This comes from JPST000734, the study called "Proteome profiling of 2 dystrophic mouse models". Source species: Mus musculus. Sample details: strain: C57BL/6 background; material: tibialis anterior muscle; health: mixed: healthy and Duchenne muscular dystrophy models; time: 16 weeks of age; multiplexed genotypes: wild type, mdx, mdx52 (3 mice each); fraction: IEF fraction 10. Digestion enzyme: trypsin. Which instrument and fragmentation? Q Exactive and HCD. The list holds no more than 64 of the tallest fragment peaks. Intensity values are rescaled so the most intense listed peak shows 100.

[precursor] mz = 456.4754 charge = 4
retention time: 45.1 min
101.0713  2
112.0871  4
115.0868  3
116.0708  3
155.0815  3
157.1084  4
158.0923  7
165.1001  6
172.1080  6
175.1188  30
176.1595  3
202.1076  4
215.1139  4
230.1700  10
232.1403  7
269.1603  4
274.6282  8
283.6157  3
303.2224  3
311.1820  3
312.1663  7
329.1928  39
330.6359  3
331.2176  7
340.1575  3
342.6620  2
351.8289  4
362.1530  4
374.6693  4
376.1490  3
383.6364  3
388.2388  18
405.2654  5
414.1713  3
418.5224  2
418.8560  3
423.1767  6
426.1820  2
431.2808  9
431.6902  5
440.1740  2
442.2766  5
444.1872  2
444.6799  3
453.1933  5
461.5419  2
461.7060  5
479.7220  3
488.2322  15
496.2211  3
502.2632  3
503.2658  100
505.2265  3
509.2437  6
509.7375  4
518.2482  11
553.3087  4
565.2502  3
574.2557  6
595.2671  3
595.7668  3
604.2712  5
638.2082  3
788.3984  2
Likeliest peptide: [+229.1629]-TGDLGDINAEQLPGR with a calcium ion in place of two protons (+37.947 Da); the site is not settled
Confidence in the match: highly likely
Protein: Phospholipase A-2-activating protein (Plaa, P27612)
Protein's organism: Mus musculus
Precursor neutral mass: 1821.872 Da
Matched peaks: 175.1188: y1 +R, 232.1403: y2 +G, 329.1928: y3 +P, 165.1001: y3++, 442.2766: y4 +L, 461.7060: y8++, 518.2482: y9++ +I, 604.2712: y11++ +GD, 331.2176: b1 +[+229.1629]-T, 388.2388: b2 +G, 503.2658: b3 +D, 788.3984: b6 +LGD, 157.1084: y1-H2O, 158.0923: y1-NH3, 215.1139: y2-NH3, 311.1820: y3-H2O, 312.1663: y3-NH3, 553.3087: y5-NH3, 453.1933: y8-NH3++, 509.2437: y9-H2O++, 509.7375: y9-NH3++, 595.2671: y11-H2O++, 303.2224: a1, 155.0815: internal PG, 101.0713: imm. Q, 112.0871: imm. R-NH3, 230.1700: tag ion, 595.7668: y11-H2O++ isotope